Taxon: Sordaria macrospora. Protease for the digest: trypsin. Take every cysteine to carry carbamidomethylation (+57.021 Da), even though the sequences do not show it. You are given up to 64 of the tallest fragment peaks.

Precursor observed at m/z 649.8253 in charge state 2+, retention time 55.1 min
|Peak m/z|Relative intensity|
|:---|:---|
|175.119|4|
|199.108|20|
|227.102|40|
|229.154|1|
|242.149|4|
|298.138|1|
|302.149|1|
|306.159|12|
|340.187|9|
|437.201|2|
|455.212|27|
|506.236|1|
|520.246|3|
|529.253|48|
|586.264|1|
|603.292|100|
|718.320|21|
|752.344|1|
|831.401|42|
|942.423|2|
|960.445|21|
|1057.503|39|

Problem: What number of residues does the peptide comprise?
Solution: Residue count: 12.

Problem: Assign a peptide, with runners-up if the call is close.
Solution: {"AGIPELDPAEMR": 0.99}

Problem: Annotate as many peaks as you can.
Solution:
| m/z | ion |
|---|---|
| 175.119 | y1 |
| 199.108 | int. PE-CO |
| 227.102 | int. PE |
| 242.149 | b3 |
| 298.138 | int. PAE |
| 306.159 | y2 |
| 340.187 | int. IPE |
| 455.212 | int. PELD |
| 506.236 | y4 |
| 520.246 | y9-H2O++ |
| 529.253 | y9++ |
| 586.264 | y5-NH3 |
| 603.292 | y5 |
| 718.320 | y6 |
| 831.401 | y7 |
| 960.445 | y8 |
| 1057.503 | y9 |

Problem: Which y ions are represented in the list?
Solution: y1, y2, y4, y5, y6, y7, y8 and y9.

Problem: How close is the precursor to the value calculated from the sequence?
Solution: Since the calculated m/z is 649.8241, the error works out to +1.9 ppm.

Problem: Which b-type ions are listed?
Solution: b3.